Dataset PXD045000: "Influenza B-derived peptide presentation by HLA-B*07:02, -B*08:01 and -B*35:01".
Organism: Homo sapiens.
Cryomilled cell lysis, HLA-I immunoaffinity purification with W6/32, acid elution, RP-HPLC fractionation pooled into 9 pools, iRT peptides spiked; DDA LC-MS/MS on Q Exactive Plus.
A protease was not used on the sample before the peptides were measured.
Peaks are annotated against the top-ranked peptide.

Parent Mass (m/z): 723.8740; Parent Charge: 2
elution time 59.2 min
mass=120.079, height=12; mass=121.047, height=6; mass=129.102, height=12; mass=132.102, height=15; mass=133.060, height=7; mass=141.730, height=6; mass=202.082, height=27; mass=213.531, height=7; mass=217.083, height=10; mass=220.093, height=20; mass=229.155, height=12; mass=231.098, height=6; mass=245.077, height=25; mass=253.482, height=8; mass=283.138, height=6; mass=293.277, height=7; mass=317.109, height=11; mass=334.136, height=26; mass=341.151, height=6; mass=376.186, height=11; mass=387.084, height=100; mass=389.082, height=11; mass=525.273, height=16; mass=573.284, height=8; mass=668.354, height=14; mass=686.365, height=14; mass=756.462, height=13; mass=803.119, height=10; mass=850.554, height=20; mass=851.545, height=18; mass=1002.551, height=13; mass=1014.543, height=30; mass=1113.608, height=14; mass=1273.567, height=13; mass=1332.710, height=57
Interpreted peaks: [(133.06, "y(1) +N"), (220.09, "y(2) +S"), (334.14, "y(3) +N"), (1002.55, "y(9)"), (245.08, "b(2) +DE"), (573.28, "b(5) +ISK"), (686.37, "b(6) +L"), (1014.54, "b(9) +SQL"), (1113.61, "b(10) +V"), (202.08, "y(2)-H2O"), (317.11, "y(3)-NH3"), (668.35, "b(6)-H2O"), (217.08, "a(2)")]
Possible peptides:
  DEISKLSQLVNSN | very strong
PTMs: none
Formula: C60H103N17O24
Share of listed intensity explained: 37%
Bond coverage: 8 of 12
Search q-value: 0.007
Protein match: Carboxypeptidase A4 (CPA4, Q9UI42)
Residues: 35-47
Protein's organism: Homo sapiens
Neutral mass: 1445.733 Da